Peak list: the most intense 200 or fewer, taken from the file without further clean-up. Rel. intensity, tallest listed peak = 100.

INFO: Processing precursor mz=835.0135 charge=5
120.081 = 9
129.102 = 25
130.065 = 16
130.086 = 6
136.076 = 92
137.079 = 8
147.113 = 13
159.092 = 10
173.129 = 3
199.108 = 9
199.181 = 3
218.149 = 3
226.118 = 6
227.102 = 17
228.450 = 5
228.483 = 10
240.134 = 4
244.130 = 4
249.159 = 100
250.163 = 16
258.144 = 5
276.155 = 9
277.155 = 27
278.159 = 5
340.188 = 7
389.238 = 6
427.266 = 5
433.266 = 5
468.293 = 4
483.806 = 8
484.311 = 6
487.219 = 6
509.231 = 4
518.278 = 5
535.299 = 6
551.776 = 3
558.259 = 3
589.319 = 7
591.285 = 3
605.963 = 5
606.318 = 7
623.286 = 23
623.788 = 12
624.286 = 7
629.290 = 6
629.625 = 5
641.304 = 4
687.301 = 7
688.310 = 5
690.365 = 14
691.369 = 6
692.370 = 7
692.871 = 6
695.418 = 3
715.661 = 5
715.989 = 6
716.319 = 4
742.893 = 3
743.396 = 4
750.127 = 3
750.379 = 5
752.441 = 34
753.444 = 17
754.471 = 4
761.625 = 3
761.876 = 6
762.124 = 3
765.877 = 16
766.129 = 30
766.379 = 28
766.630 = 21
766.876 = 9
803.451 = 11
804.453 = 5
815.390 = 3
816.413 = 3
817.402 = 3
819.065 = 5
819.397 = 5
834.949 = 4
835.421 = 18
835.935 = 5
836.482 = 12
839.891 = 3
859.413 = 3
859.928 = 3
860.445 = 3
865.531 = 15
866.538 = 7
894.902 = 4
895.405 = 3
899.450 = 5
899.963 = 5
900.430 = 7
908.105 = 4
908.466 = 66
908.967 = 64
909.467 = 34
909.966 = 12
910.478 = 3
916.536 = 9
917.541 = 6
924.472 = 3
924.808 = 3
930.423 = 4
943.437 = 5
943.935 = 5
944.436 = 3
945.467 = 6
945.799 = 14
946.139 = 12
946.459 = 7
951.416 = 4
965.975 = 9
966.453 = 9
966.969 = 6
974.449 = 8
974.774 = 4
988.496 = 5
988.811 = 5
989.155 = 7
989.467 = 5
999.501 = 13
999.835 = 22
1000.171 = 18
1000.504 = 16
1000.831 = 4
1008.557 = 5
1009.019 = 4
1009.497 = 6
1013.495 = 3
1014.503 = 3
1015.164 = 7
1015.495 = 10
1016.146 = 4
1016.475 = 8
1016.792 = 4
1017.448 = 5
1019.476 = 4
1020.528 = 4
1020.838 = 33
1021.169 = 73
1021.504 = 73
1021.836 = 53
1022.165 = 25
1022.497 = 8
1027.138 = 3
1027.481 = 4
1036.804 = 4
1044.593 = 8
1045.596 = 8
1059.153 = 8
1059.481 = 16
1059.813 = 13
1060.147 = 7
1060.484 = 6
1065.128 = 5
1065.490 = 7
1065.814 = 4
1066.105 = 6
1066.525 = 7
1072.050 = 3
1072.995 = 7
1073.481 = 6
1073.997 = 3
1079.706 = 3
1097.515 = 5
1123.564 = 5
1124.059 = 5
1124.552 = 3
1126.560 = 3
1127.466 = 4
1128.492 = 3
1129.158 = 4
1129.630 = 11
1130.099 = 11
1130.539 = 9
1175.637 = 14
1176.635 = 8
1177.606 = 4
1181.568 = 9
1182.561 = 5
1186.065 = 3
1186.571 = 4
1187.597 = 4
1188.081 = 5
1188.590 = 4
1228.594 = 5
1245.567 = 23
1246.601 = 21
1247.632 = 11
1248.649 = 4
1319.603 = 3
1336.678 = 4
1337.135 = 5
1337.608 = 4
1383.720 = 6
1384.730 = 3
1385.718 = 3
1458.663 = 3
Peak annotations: y1 = 147.113, y2 = 218.149, y4 = 468.293, y6 = 695.418, y7 = 752.441, y8 = 865.531, y8^2 = 433.266, b2 = 244.130, b10 = 1127.466, b15^2 = 894.902, y1-H2O = 129.102, y1-NH3 = 130.086, b2-H2O = 226.118, b2-NH3 = 227.102, imm(F) = 120.081, imm(Y) = 136.076, imm(W) = 159.092, imm(Y) iso1 = 137.079, y7 iso1 = 753.444, y8 iso1 = 866.538, b15^2 iso1 = 895.405
Leading candidate: DKGNFYEASDWFKEALQINQDHPDAWSLIGNLHLAK
Confidence: low
Precursor neutral mass: 4170.031 Da
Likely interfering peptide: YLPELM[+15.9949]AEKDSLDPSFTHAMQLLTAEIEK [z=4] - y2 = 276.155, b2 = 277.155, y3 = 389.238, y5 = 589.319, y6 = 690.365, y7 = 803.451, y8 = 916.536, y9 = 1044.593, y10 = 1175.637

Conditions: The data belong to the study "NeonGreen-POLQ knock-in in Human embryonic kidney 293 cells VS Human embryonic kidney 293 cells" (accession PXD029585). Source species: Homo sapiens. The sample: strain: HEK-293T; material: nuclear extract; extract: mNeonGreen-Trap immunoprecipitation. Protein digestion was performed with trypsin. Recorded with HCD fragmentation (instrument: Orbitrap Exploris 480).